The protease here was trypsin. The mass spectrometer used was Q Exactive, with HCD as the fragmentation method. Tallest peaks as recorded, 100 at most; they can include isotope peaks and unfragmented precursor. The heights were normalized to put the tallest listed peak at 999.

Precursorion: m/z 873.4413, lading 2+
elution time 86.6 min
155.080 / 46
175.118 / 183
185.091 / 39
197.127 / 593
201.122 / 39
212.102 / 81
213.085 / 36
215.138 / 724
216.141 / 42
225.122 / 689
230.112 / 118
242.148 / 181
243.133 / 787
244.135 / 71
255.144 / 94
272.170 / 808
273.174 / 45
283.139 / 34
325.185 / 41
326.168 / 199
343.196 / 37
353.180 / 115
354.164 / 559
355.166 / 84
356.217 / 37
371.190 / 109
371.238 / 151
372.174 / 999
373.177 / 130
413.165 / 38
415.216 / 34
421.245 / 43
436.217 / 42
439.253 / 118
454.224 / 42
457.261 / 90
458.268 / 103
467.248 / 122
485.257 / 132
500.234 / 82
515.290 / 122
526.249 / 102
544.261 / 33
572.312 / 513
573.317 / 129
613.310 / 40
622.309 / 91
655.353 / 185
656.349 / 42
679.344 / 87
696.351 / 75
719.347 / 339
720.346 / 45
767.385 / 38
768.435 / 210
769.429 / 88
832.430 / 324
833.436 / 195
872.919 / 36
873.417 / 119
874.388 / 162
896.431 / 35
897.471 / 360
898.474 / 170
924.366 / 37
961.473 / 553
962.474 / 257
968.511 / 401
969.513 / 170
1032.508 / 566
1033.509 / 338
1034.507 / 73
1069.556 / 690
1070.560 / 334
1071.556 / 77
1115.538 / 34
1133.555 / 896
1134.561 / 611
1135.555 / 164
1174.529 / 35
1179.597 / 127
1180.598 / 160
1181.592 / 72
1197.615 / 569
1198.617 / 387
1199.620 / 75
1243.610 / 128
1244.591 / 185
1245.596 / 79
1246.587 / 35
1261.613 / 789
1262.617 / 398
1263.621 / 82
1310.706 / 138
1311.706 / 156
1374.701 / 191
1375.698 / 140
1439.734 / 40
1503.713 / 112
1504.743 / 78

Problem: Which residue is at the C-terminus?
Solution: It is arginine (R).

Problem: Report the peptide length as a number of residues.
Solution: The peptide has 16 residues.

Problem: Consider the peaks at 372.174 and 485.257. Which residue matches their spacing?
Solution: Gap: 113.083 | Match: leucine or isoleucine (L/I) | Residue mass: 113.084

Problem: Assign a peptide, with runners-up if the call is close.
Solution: ELEIQTAELM[Oxidation]GGSVPR (0.99)

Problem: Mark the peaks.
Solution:
175.12,y1
272.17,y2
371.24,y3
458.27,y4
515.29,y5
572.31,y6
719.35,y7
832.43,y8
961.47,y9
1032.51,y10
1133.56,y11
1261.61,y12
1374.70,y13
243.13,b2
372.17,b3
485.26,b4
613.31,b5
255.14,y2-17
768.44,y8-64
897.47,y9-64
968.51,y10-64
1069.56,y11-64
1115.54,y11-18
1197.62,y12-64
1243.61,y12-18
1244.59,y12-17
622.31,y12-18^2
1310.71,y13-64
679.34,y13-17^2
1439.73,y14-64
225.12,b2-18
354.16,b3-18
467.25,b4-18
696.35,b6-18
767.39,b7-18
896.43,b8-18
215.14,a2
457.26,a4
197.13,int(VP)
212.10,int(QT-18)
230.11,int(QT)
242.15,int(IQ)
325.19,int(IQT-18)
343.20,int(IQT)
353.18,int(EIQ-18)
356.22,int(LEI)
371.19,int(EIQ)
415.22,int(TAEL)
216.14,a2 iso1
244.14,b2 iso1
273.17,y2 iso1
355.17,b3-18 iso1
373.18,b3 iso1
573.32,y6 iso1
720.35,y7 iso1
833.44,y8 iso1
898.47,y9-64 iso1
962.47,y9 iso1
969.51,y10-64 iso1
1033.51,y10 iso1
1034.51,y10 iso2
1070.56,y11-64 iso1
1071.56,y11-64 iso2
1134.56,y11 iso1
1135.56,y11 iso2
1198.62,y12-64 iso1
1199.62,y12-64 iso2
1245.60,y12-17 iso1
1262.62,y12 iso1
1263.62,y12 iso2
1311.71,y13-64 iso1
1375.70,y13 iso1

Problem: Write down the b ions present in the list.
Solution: b2, b3, b4 and b5.

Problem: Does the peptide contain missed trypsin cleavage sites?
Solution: No, none.

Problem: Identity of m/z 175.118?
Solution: That's y1 at m/z 175.118, in other words the last residue (R), charge 1+.

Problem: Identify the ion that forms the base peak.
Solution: The ion observed at m/z 372.174 is b3. It represents the first 3 residues (ELE), charge 1+.